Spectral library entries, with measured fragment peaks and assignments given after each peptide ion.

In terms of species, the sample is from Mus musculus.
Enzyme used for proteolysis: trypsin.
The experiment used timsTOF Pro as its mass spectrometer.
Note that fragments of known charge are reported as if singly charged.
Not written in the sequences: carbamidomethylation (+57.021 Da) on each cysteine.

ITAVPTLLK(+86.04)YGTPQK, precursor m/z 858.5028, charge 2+
268.168[6] = b(3)-H2O+
286.174[8] = b(3)+
357.251[15] = a(4)+
372.223[4] = y(3)+
385.245[26] = b(4)+
468.249[2]
473.273[6] = y(4)+
496.271[2]
508.312[1]
530.292[5] = y(5)+
560.805[1]
570.198[1]
583.353[1] = b(6)+
597.360[3]
640.417[1]
657.397[2]
668.415[3]
674.363[1]
678.420[2] = b(7)-H2O+
693.357[9] = y(6)+
696.429[7] = b(7)+
716.927[1]
762.389[1]
801.972[2] = y(14)++
802.459[1]
805.411[1]
809.516[5] = b(8)+
839.669[1]
884.544[1]
907.487[8] = y(7)+
909.497[1]
960.557[1]
1020.579[10] = y(8)+
1022.584[1]
1023.654[1] = b(9)+
1120.597[3]
1122.563[1]
1133.668[2] = y(9)+
1186.726[1] = b(10)+
1243.731[1] = b(11)+
1331.760[100] = y(11)+
1344.778[2] = b(12)+
1430.827[5] = y(12)+
1501.856[3] = y(13)+
1697.993[4]
1715.993[63] = precursor+
Confidence in the match: 90%

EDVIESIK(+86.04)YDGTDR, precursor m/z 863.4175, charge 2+
231.096[3]
245.078[2] = b(2)+
343.208[1]
344.144[13] = b(3)+
399.158[1]
411.226[2]
424.237[1]
439.219[3] = b(4)-H2O+
443.254[2] = internal-IESI
457.231[7] = b(4)+
480.192[1]
509.247[1]
534.150[1]
535.260[2]
544.272[1]
550.276[2]
563.237[3] = y(5)+
574.293[2]
613.334[1]
615.284[1]
628.288[1]
635.299[3] = y(10)++
636.302[3]
637.278[2]
640.266[2]
650.804[2]
659.200[2]
673.300[4] = b(6)+
692.847[3]
706.335[3]
726.309[3] = y(6)+
728.318[3]
741.387[2] = y(12)++
741.876[2]
747.886[5]
751.338[1]
757.857[1]
762.817[1]
769.323[2]
781.899[1]
787.378[3]
828.905[2]
832.733[2]
840.403[2]
853.854[1]
856.419[1]
865.782[3]
865.891[4]
865.920[3]
925.528[1]
935.434[1]
940.437[9] = y(7)+
990.986[1]
1005.497[2]
1021.505[2]
1044.538[4]
1053.524[8] = y(8)+
1061.571[1]
1076.527[2]
1103.007[1]
1139.517[2]
1149.576[1]
1150.567[3]
1166.617[1]
1174.574[1]
1225.641[3]
1244.266[1]
1247.596[1]
1253.576[1]
1257.615[1]
1269.600[10] = y(10)+
1271.620[2]
1281.616[4]
1376.731[1]
1382.694[7] = y(11)+
1413.664[2]
1511.821[2]
1680.865[4]
1706.819[20]
1725.825[100] = precursor+
1728.792[20]
Confidence in the match: 90%

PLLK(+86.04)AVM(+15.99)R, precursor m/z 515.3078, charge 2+
199.181[3]
211.144[3] = b(2)+
310.120[3]
324.226[5] = b(3)+
347.169[3]
381.251[3]
384.867[4]
410.244[3] = y(6)++
415.223[3]
419.725[3]
426.179[4]
428.263[2] = y(4)-CH4SO+
429.260[3]
433.732[3]
483.308[2] = precursor-CH4SO++
492.256[4] = y(4)+
509.115[5]
538.365[3] = b(4)+
539.370[3]
546.289[3]
572.233[3]
591.316[5]
598.741[5]
609.295[4]
617.335[3]
627.371[2]
650.852[4]
651.292[2]
672.402[3]
701.354[5]
704.418[1]
706.395[8] = y(5)+
708.412[2]
709.474[2]
718.400[2]
726.438[3]
736.389[3]
756.476[3]
760.456[3]
765.393[2]
813.447[3]
816.457[3]
819.473[24] = y(6)+
821.459[3]
822.489[3]
844.455[4]
845.424[5]
858.435[3]
865.397[3]
868.562[2] = y(7)-CH4SO+
881.507[2]
884.406[2]
917.478[3]
932.553[6] = y(7)+
982.598[3]
1010.536[9]
1029.608[100] = precursor+
Confidence in the match: 90%